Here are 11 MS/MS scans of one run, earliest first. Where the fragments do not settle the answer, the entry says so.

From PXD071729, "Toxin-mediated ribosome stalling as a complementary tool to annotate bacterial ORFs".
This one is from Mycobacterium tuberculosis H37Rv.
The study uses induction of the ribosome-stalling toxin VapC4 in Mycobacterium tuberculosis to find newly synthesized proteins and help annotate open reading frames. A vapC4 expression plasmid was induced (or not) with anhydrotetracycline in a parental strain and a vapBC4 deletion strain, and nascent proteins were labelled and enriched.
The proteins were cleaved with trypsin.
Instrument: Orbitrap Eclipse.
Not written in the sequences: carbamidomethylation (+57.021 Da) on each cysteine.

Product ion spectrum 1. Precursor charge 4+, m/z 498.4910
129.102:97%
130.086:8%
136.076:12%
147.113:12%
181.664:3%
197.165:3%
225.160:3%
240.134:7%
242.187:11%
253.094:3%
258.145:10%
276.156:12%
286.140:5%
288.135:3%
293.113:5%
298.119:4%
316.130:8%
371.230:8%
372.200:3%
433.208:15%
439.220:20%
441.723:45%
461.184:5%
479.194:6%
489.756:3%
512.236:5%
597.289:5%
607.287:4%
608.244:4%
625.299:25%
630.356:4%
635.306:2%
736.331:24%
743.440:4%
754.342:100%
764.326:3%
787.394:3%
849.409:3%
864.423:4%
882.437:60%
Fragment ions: y1 +K (147.113); b3 +RSQ (372.200); b9^2+ (512.236); b11^2+ +LG (597.289); y1-H2O (129.102); y1-NH3 (130.086); immonium Y (136.076)
Assignment: RSQAQEEHGLGYCNITK
Posterior probability: 90%
Molecular formula: C82H131N27O29S

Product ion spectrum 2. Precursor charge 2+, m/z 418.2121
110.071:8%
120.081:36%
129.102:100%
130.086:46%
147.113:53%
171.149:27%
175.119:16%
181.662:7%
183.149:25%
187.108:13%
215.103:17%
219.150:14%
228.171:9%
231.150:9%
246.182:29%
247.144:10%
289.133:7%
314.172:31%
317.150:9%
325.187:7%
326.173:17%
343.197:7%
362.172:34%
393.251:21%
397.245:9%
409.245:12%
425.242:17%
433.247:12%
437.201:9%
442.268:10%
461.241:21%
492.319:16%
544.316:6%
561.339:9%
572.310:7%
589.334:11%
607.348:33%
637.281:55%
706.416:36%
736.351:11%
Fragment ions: y1 +R (175.119); y3 +MM (437.201); y5 +AE (637.281); y6 +V (736.351); y2-NH3 (289.133); a2 (171.149)
Assignment: VVAEMMR
Posterior probability: 98%
Molecular formula: C34H62N10O10S2
Likely also present: KVDVFVK (2+), giving y1 (147.113); b2 (228.171); y2 (246.182); b3 (343.197); y3 (393.251); b4 (442.268); y4 (492.319); b5 (589.334); y5 (607.348); y6 (706.416)

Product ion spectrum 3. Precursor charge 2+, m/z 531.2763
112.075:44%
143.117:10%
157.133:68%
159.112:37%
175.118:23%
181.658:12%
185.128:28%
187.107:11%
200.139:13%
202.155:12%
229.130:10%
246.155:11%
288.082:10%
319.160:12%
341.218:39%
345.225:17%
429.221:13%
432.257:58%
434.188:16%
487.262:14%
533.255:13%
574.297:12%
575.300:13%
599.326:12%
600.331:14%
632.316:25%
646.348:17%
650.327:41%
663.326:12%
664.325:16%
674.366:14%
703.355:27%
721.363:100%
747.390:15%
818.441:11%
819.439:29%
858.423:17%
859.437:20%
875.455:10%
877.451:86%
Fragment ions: y3 +GDK (319.160); y4 +D (434.188); y5 +V (533.255); y6 +L (646.348); y7 +T (747.390); y8 +Q (875.455); b2 +SV (187.107); y8-NH3 (858.423); y8-H2O^2+ (429.221); a2 (159.112)
Assignment: SVQTLVDGDK
Posterior probability: 99%
Molecular formula: C44H76N12O18

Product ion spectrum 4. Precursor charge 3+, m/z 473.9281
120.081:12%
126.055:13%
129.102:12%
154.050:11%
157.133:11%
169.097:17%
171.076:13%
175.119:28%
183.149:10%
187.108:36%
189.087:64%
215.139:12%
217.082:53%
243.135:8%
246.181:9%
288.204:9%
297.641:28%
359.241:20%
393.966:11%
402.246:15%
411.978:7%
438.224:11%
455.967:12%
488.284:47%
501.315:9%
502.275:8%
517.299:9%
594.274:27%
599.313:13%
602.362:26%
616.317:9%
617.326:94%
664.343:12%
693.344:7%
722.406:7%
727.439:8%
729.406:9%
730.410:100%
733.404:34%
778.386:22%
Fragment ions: y2 +VK (246.181); y5 +VGD (517.299); y7 +PI (727.439); b5 (594.274); b5^2+ (297.641); b6 +V (693.344); y1-H2O (129.102)
Assignment: NRHADVPIVGDVK
Posterior probability: 90%
Molecular formula: C61H102N20O19
Likely also present: SEIEEALR (2+), giving y1 (175.119); b2 (217.082); y2 (288.204); y3 (359.241); y4 (488.284); y5 (617.326); y6 (730.410)

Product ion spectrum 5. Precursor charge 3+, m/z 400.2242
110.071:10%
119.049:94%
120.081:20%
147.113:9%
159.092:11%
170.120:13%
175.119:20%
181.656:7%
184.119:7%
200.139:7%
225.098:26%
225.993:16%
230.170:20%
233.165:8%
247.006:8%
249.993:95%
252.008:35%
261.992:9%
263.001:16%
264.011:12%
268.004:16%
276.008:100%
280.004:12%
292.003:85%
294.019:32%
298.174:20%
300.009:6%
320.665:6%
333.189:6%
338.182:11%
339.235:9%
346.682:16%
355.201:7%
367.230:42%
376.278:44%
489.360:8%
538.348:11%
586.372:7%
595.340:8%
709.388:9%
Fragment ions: y1 +K (147.113); b3 +ISH (338.182); immonium H (110.071); immonium W (159.092)
Assignment: ISHIQTSWVK
Posterior probability: 60%

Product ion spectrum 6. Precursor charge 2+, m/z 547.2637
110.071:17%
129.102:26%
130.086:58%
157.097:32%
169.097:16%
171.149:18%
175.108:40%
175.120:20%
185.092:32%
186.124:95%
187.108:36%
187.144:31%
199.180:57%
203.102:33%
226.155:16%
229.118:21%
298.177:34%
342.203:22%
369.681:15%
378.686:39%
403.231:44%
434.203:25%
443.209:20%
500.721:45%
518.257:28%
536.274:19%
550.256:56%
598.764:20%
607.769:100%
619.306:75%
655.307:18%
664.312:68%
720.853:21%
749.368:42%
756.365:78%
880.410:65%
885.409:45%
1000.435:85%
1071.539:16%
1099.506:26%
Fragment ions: y7 (749.368); y8 +M (880.410); y1-H2O (129.102); y1-NH3 (130.086); a2 (186.124)
Assignment: NVMSELSGEK
Posterior probability: 60%

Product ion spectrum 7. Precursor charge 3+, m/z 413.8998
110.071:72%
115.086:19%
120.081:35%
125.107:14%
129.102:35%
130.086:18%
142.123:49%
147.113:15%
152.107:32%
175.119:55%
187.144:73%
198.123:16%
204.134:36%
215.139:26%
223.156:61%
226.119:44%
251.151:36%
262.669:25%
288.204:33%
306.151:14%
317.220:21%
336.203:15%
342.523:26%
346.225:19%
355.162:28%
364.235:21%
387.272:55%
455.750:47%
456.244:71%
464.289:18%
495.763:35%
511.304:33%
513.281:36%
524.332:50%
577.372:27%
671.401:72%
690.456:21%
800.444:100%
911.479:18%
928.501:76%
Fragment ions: y1 +R (175.119); y2 +L (288.204); y3 +V (387.272); y4 +H (524.332); y4^2+ (262.669); y5 +F (671.401); y5^2+ (336.203); y6 +E (800.444); y7 +Q (928.501); y8^2+ +P (513.281); y8^3+ (342.523); b2 +LT (215.139); y7-NH3 (911.479); y7-H2O^2+ (455.750); y7-NH3^2+ (456.244); a2 (187.144); PQ-CO internal (198.123); PQ internal (226.119); PQE internal (355.162); immonium H (110.071); immonium F (120.081)
Assignment: LTPQEFHVLR
Posterior probability: 99%
Molecular formula: C57H90N16O15

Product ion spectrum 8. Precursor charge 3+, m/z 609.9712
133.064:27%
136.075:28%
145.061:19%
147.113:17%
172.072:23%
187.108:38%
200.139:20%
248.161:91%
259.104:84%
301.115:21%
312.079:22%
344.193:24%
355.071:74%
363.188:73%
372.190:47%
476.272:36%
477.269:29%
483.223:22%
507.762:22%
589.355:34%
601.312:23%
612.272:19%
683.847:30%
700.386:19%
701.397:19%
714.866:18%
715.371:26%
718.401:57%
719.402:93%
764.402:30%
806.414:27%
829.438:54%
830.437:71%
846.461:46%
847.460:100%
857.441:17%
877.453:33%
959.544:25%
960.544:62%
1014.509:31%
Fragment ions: y8 (806.414); y9 +A (877.453); y10 +H (1014.509); y10^2+ (507.762); y14^2+ (714.866); y15^2+ +V (764.402); y17^2+ +GE (857.441); b2 +NG (172.072); b3 +E (301.115); immonium Y (136.075); y14^2+ 13C (715.371)
Assignment: NGEVDTVVHAAAASYAPR
Posterior probability: 90%
Molecular formula: C78H122N24O27
Likely also present: SGNLQELIDTK (2+), giving b2 (145.061); y1 (147.113); y2 (248.161); b3 (259.104); y3 (363.188); b4 (372.190); y4 (476.272); y5 (589.355); y6 (718.401); y7 (846.461); y8 (959.544)

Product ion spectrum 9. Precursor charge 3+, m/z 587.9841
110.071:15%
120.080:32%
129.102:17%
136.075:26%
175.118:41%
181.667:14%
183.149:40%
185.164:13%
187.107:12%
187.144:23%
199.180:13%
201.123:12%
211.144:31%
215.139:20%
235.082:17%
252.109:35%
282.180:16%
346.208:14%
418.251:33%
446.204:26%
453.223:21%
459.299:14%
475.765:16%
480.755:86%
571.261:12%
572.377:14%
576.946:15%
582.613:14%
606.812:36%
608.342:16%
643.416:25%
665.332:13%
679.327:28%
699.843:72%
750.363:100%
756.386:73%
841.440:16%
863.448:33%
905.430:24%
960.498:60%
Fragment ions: y4 (346.208); y5 +L (459.299); y6 +L (572.377); y7 +A (643.416); y1-H2O (129.102); y2-NH3 (187.107); b6-NH3 (608.342); immonium Y (136.075)
Assignment: QLIGNVSDEYALLAAGK
Posterior probability: 90%
Molecular formula: C78H128N20O26
Likely also present: LTPLAMEMLR (2+), giving y1 (175.118); b2 (215.139); y5 (679.327); y6 (750.363); y7 (863.448); y8 (960.498)

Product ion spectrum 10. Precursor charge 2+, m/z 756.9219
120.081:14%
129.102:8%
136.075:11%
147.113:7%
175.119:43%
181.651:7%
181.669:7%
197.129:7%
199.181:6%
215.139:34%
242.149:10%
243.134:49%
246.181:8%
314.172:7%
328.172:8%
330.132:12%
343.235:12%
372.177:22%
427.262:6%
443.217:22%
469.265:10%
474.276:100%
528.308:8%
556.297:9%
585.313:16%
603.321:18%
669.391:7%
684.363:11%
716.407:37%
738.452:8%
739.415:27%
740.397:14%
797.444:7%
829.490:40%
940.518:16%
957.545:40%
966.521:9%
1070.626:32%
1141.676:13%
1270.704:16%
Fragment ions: y1 +K (147.113); y2 +V (246.181); y4 +PM (474.276); y5 +E (603.321); y6 +L (716.407); y7 +I (829.490); y8 +Q (957.545); y9 +L (1070.626); y10 +A (1141.676); y11 +E (1270.704); b2 +LE (243.134); b3 +E (372.177); b4 +A (443.217); b5 +L (556.297); b6 +Q (684.363); b7 +I (797.444); y1-H2O (129.102); y5-H2O (585.313); y8-NH3 (940.518); a2 (215.139); a5 (528.308); LQ internal (242.149); EAL internal (314.172); PMV internal (328.172); EEA internal (330.132)
Assignment: LEEALQILEPMVK
Posterior probability: 99%
Molecular formula: C68H117N15O21S

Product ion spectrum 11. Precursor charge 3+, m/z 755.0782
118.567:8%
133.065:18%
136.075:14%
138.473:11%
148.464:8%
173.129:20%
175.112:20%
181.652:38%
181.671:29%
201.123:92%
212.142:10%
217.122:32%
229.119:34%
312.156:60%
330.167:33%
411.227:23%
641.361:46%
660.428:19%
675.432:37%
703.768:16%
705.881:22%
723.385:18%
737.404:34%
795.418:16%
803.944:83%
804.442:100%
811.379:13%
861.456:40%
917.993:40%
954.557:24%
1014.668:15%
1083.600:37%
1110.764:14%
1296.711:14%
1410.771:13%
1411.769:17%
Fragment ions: y5 (660.428); y7 +FF (954.557); y8 +E (1083.600); y10 +NV (1296.711); y11 +N (1410.771); y11^2+ (705.881); y13^2+ +PV (803.944); y14^2+ +D (861.456); y15^2+ +I (917.993); b2 +DL (229.119); b3 +T (330.167); b3-H2O (312.156); b4-H2O (411.227); a2 (201.123); y13^2+ 13C (804.442); y11 13C (1411.769)
Assignment: DLTVIDPVNNVEFFFLRPK
Posterior probability: 99%
Molecular formula: C107H163N25O29